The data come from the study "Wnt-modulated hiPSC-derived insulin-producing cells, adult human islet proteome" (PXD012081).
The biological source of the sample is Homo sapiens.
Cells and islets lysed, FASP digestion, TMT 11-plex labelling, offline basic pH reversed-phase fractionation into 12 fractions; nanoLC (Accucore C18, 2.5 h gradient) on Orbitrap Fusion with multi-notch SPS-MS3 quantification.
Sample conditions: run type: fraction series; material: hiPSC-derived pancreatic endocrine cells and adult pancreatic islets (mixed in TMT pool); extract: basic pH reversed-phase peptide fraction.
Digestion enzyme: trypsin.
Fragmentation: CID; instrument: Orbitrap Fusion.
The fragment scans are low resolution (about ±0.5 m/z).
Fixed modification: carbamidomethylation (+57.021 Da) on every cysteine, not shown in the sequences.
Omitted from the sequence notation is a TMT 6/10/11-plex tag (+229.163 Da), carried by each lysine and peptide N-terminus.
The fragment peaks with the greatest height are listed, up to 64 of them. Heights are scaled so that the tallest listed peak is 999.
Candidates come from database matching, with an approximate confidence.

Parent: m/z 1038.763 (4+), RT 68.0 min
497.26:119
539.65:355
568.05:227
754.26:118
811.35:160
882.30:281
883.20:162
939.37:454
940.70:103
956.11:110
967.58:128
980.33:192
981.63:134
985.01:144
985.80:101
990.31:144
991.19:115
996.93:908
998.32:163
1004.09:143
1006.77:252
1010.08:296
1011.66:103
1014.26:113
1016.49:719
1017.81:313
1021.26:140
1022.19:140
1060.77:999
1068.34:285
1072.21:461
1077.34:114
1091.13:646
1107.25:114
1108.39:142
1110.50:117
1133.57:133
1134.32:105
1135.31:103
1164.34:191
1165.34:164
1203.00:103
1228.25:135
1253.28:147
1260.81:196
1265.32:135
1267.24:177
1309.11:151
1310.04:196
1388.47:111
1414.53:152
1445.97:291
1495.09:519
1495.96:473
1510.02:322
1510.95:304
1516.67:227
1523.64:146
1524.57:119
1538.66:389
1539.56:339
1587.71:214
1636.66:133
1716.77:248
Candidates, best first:
#1 AGEPGLQGPAGP[+15.9949]P[+15.9949]GEKGEP[+15.9949]GDDGPSGAEGPPGPQGLAGQR (confidence 0.30)
#2 AGEPGLQGP[+15.9949]AGPP[+15.9949]GEKGEP[+15.9949]GDDGPSGAEGPPGPQGLAGQR (confidence 0.05)
These differ only in where the modification sits.
Observed mass: 4151.023 Da
Identified fragments under the best match: 568.05: y12 2+, 754.26: b6, 882.30: b7, 883.20: b7 isotope, 939.37: b8, 967.58: b16 2+, 980.33: y10, 996.93: y29 3+, 1060.77: b18 2+, 1072.21: y32 3+, 1077.34: y11, 1091.13: y33 3+, 1110.50: y24 2+, 1203.00: b21 2+, 1260.81: b22 2+, 1495.09: y29 2+, 1510.02: b28 2+, 1523.64: y30 2+, 1538.66: b29 2+